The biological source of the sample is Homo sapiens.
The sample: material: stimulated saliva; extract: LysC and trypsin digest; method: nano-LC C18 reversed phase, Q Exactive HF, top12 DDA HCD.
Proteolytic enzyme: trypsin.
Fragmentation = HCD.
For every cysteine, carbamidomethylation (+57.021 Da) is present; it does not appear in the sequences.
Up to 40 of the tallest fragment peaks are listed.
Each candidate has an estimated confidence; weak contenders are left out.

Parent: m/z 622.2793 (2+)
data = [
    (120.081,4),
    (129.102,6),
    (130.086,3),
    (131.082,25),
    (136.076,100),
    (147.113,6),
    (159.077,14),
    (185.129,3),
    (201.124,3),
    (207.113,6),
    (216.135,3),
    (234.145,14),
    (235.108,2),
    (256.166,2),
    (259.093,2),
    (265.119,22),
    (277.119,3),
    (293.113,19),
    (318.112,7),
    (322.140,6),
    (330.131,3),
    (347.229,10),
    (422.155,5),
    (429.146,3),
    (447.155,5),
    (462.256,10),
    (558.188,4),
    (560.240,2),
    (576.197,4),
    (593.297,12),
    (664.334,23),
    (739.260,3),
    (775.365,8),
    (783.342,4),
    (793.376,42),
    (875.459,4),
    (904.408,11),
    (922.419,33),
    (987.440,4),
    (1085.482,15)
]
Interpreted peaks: 147.113: y1 +K; 234.145: y2 +S; 347.229: y3 +I; 462.256: y4 +D; 593.297: y5 +M; 664.334: y6 +A; 793.376: y7 +E; 922.419: y8 +Q[+0.9840]; 1085.482: y9 +Y; 159.077: b2 +SA; 322.140: b3 +Y; 129.102: y1-H2O; 130.086: y1-NH3; 216.135: y2-H2O; 775.365: y7-H2O; 904.408: y8-H2O; 131.082: a2; 201.124: internal IS; 207.113: internal AY-CO; 235.108: internal AY; 259.093: internal Q[+0.9840]E; 265.119: internal YQ[+0.9840]-CO; 293.113: internal YQ[+0.9840]; 318.112: internal AMD; 330.131: internal Q[+0.9840]EA; 422.155: internal YQ[+0.9840]E; 447.155: internal EAMD; 136.076: Y immonium
Assignment: SAYQ[+0.9840]EAMDISK
Posterior probability: 99%
Modifications: deamidation on Q4 | Formula: C52H82N12O21S | Monoisotopic mass: 1242.5438 Da | Precursor error: +0.2 ppm | Explained intensity: 91% | Observed mass: 1242.544 Da | Stretches of unproven order: S1-A2